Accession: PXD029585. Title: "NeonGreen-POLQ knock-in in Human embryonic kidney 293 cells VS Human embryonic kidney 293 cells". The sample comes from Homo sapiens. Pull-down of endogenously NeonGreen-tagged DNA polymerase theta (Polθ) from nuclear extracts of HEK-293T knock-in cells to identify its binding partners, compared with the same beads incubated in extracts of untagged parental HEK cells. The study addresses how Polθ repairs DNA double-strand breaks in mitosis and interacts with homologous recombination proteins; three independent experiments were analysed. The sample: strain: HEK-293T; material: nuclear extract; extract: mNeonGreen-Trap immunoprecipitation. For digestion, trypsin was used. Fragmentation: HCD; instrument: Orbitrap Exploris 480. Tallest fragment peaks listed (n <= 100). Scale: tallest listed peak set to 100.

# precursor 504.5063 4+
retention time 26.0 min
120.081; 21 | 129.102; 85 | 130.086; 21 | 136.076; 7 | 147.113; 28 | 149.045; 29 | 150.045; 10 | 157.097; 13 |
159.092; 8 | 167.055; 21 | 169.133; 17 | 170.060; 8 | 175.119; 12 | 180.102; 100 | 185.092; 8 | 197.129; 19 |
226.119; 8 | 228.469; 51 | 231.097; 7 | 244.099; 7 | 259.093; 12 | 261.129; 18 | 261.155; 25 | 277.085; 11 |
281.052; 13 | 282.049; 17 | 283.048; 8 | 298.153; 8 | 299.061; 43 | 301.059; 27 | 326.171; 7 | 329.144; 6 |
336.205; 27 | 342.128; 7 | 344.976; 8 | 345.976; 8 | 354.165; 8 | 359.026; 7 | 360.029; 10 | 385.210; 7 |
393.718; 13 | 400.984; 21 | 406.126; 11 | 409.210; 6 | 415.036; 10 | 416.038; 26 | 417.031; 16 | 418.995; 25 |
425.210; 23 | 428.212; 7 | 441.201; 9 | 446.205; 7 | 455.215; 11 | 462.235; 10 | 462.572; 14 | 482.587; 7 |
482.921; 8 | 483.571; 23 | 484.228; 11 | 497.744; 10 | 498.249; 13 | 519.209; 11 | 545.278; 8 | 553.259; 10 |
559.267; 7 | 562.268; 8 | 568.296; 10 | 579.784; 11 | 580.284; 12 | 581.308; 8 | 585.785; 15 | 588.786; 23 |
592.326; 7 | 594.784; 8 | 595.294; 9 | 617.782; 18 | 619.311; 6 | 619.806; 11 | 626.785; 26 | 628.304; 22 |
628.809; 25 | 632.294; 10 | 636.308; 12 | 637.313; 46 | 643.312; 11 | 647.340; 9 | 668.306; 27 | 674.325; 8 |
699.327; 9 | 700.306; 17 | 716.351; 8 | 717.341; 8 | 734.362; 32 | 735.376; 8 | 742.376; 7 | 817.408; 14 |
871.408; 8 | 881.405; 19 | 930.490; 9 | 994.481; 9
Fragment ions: immonium W at 159.09, y1 at 175.12, b2-NH3 at 298.15, y5++ at 336.21, y6++ at 393.72, y11+++ at 425.21, y10-H2O++ at 579.78, y10-H2O++ M+1 at 580.28, y10++ at 588.79, y11-H2O++ at 628.30, y11-H2O++ M+1 at 628.81, y11++ at 637.31, b6 at 643.31
Putative IDs: {"WKPSSGVPSTSDDSRRPR": 0.90}
Mods: none
Formula: C84H135N29O29
Monoisotopic mass: 2013.9980 Da
Explained intensity: 15%
Backbone bonds with an ion: 6 of 17
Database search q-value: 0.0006
Protein: Zinc finger CCHC-type and RNA-binding motif-containing protein 1 (ZCRB1, Q8TBF4)
Species: Homo sapiens
Observed mass: 2013.996 Da
Stretches of unproven order: W1-G6, S9-D12, S14-P17
Looks chimeric with: LM[Oxidation]EEIM[Oxidation]SEKENK/3 at m/z 504.90, with y1 at 147.11, y2 at 261.16, b4 at 519.21, b5 at 632.29, y6 at 734.36, y7 at 881.41, y8 at 994.48